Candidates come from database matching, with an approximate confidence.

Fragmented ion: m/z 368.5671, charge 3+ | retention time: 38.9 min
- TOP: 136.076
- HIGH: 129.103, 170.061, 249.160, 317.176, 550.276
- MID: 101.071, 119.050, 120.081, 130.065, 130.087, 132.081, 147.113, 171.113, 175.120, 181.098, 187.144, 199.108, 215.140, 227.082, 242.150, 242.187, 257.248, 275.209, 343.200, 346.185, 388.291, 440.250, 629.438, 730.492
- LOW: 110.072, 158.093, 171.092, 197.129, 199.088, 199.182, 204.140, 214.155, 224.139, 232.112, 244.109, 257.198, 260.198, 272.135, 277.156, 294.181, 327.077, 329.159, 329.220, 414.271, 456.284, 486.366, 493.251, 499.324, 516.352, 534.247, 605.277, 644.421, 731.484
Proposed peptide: YLPTLQLKK
Assignment confidence: 0.99
Molecular formula: C53H90N12O13
Calculated mass: 1102.6750 Da
Mass error: +4.0 ppm
Explained intensity: 68%
Bond coverage: 7 of 8
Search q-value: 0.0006
Residues the ladder does not order: Y1-L2
Peaks accounted for:
  101.071 immonium Q
  129.103 y1-H2O
  130.087 y1-NH3
  136.076 immonium Y
  147.113 y1
  171.113 PT-CO internal
  181.098 PT-H2O internal
  187.144 TL-CO internal
  197.129 TL-H2O internal
  199.108 PT internal
  214.155 LQ-CO internal
  215.140 TL internal
  242.150 LQ internal
  242.187 LK internal
  249.160 a2
  257.198 y2-H2O
  275.209 y2
  277.156 b2
  343.200 TLQ internal
  388.291 y3
  414.271 y7++
  440.250 PTLQ internal
  456.284 TLQL internal
  499.324 y4-NH3
  516.352 y4
  629.438 y5
  730.492 y6

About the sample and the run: Conditions of this sample: material: cell pellet. Peptides were generated by digestion with trypsin. Acquired on Q Exactive.